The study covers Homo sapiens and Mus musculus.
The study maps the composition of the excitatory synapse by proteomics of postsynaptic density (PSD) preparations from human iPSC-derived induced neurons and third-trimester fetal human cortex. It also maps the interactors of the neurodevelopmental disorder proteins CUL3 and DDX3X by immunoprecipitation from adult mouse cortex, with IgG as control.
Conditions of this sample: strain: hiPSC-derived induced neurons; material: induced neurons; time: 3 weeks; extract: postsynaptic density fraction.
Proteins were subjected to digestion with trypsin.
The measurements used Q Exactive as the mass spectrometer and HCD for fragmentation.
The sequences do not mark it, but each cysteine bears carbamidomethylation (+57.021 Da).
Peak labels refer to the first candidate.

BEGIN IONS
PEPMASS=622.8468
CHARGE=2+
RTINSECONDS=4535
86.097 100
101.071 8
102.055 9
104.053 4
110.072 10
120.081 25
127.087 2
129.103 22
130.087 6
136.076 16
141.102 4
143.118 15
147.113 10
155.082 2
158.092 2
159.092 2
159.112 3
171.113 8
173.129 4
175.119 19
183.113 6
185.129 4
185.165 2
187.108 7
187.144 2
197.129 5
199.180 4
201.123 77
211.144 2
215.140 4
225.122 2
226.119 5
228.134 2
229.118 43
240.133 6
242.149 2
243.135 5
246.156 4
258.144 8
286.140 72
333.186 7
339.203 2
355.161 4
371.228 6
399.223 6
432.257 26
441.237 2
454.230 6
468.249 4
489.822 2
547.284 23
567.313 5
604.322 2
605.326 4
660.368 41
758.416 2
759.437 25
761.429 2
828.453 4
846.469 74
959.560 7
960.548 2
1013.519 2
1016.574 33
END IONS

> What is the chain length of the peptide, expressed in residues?
Length: 12 residues.

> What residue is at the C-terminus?
Arginine, symbol R.

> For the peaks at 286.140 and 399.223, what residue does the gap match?
It works out to 113.083, which fits leucine or isoleucine (L/I) (residue mass 113.084).

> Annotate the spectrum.
175.119 (y1 +R) | 246.156 (y2 +A) | 333.186 (y3 +S) | 432.257 (y4 +V) | 547.284 (y5 +D) | 660.368 (y6 +L) | 759.437 (y7 +V) | 846.469 (y8 +S) | 959.560 (y9 +L) | 1016.574 (y10 +G) | 229.118 (b2 +DL) | 286.140 (b3 +G) | 399.223 (b4 +L) | 158.092 (y1-NH3) | 828.453 (y8-H2O) | 468.249 (b5-H2O) | 567.313 (b6-H2O) | 201.123 (a2) | 258.144 (a3) | 371.228 (a4) | 143.118 (internal LG-CO) | 159.112 (internal SV-CO) | 171.113 (internal LG) | 187.108 (internal SV) | 86.097 (immonium L/I)

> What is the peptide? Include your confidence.
DLGLSVLDVSAR - very high

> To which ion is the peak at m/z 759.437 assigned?
The signal at m/z 759.437 is annotated y7: the last 7 residues (VLDVSAR), charge 1+.

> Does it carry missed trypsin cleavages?
No.

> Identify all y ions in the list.
y1, y2, y3, y4, y5, y6, y7, y8, y9 and y10.

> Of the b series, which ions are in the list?
b2, b3 and b4.